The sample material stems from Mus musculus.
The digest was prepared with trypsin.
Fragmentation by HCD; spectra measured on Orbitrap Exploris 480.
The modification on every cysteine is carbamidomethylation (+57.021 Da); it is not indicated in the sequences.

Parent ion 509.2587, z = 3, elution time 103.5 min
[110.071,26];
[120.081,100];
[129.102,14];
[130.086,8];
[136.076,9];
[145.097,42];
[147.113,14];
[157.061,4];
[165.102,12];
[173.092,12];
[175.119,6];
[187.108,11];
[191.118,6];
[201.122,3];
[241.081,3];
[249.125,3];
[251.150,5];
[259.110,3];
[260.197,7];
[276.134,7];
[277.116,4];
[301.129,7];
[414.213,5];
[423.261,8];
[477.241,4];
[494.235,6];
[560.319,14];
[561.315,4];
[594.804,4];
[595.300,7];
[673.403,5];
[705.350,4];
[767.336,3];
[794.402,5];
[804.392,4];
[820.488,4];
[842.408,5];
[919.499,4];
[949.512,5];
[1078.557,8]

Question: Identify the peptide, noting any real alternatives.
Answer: TAFQEEFIHYLK (confidence 0.99)

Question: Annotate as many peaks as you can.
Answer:
imm H 110.071
imm F 120.081
y1-H2O 129.102
y1-NH3 130.086
imm Y 136.076
a2 145.097
y1 147.113
b2 173.092
int. EF-CO 249.125
int. IH 251.150
y2 260.197
int. FQ 276.134
int. EF 277.116
int. HY 301.129
int. IHY 414.213
y3 423.261
y4 560.319
y9-H2O^2 594.804
y9-NH3^2 595.300
y5 673.403
y7 949.512
y8 1078.557

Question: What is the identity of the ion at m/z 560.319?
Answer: The ion y4 gives the peak at m/z 560.319; it corresponds to the last 4 residues (HYLK), charge 1+.

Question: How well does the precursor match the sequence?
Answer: theoretical_mz=509.2610; error=-4.6 ppm.